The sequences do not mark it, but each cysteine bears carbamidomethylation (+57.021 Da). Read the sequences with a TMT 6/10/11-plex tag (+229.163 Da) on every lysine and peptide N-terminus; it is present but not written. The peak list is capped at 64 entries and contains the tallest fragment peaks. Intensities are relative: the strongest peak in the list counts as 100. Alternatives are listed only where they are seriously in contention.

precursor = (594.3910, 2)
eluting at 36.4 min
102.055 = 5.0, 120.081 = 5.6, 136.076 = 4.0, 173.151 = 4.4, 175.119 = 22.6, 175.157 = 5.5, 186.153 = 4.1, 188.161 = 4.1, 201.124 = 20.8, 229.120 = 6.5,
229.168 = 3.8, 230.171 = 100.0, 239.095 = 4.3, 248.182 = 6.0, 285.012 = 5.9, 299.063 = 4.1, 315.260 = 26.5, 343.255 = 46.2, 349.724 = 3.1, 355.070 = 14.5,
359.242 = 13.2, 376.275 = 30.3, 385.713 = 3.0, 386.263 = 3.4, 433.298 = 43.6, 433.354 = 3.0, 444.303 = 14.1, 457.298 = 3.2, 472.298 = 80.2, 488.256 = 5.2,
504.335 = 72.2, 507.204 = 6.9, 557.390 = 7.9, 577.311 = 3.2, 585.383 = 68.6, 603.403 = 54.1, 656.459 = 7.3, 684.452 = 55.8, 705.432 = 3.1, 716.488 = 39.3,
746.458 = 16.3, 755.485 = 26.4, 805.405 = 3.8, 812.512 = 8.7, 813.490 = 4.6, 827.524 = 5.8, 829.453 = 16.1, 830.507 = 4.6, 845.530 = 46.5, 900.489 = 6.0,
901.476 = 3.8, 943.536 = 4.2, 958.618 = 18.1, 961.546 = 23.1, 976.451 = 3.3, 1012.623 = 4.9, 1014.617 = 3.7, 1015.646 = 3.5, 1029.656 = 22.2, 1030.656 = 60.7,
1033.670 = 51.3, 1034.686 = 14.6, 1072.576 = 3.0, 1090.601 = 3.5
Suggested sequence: LELVAGK
Match probability: 99%
Other candidates: nothing close
Monoisotopic mass: 1186.7691 Da
Precursor error: -1.4 ppm
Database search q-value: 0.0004
Source protein: CDGSH iron-sulfur domain-containing protein 3, mitochondrial (Cisd3, B1AR13)
Neutral mass: 1186.767 Da
Order taken from the database: none
Peaks accounted for: 230.171 (whole tag); 472.298 (b(2)); 504.335 (y(3)); 585.383 (b(3)); 684.452 (b(4)); 603.403 (y(4)); 845.530 (y(6)); 343.255 (b(1)); 433.298 (y(2)); 716.488 (y(5)); 376.275 (y(1)); 315.260 (a(1)); 755.485 (b(5)); 444.303 (a(2)); 812.512 (b(6)); 557.390 (a(3)); 656.459 (a(4)); 827.524 (y(6)-H2O); 102.055 (imm(E))

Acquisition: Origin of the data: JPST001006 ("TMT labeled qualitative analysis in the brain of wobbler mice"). Taxonomy: Mus musculus. Recorded for this sample: material: brain; tmt mix: wobbler and wild type; fraction: 5. Digest: trypsin. Spectra from Q Exactive.